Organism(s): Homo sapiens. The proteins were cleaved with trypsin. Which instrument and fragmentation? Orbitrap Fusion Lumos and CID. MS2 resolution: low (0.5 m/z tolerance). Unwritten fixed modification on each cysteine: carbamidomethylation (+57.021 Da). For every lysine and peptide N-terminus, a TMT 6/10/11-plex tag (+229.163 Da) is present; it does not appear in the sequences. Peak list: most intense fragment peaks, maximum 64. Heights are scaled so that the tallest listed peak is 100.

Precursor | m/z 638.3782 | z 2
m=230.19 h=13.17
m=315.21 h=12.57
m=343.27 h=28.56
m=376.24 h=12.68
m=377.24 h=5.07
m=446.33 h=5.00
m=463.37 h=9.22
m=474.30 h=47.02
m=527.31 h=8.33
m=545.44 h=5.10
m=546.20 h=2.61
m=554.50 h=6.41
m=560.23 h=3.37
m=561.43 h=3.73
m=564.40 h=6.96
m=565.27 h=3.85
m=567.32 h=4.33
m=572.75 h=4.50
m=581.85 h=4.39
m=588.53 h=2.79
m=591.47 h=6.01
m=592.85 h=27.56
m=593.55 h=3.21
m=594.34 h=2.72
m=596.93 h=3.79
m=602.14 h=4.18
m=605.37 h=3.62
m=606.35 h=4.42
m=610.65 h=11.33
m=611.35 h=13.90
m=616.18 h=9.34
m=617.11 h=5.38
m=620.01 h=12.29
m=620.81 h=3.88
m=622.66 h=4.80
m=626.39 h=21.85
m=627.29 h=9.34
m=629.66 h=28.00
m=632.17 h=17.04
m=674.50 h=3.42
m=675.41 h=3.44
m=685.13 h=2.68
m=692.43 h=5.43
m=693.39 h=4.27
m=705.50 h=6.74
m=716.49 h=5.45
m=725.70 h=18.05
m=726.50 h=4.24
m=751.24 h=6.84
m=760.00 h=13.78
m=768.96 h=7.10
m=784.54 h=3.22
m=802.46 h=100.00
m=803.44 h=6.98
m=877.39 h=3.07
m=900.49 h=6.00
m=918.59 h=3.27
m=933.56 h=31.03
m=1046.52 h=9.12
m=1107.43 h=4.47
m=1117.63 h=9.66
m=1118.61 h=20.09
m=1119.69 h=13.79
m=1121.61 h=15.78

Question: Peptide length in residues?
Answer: Its length is 7 residues.

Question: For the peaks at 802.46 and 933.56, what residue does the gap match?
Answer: Between the peaks lies a gap of 131.10, matching methionine (M), for which the residue mass is 131.04.

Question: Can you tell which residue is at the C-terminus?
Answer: K, that is, lysine.

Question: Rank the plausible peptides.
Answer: LMPNSQK, probable, 95%

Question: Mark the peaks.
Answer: y(5) = 802.46; b(2) = 474.30; y(6) = 933.56; b(1) = 343.27; p-H2O++ = 629.66; y(1) = 376.24; a(1) = 315.21; y(5) isotope = 803.44; y(4) = 705.50; y(3) = 591.47; b(6) = 900.49; a(2) = 446.33; y(5)-H2O = 784.54

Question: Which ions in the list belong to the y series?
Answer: y1, y3, y4, y5 and y6.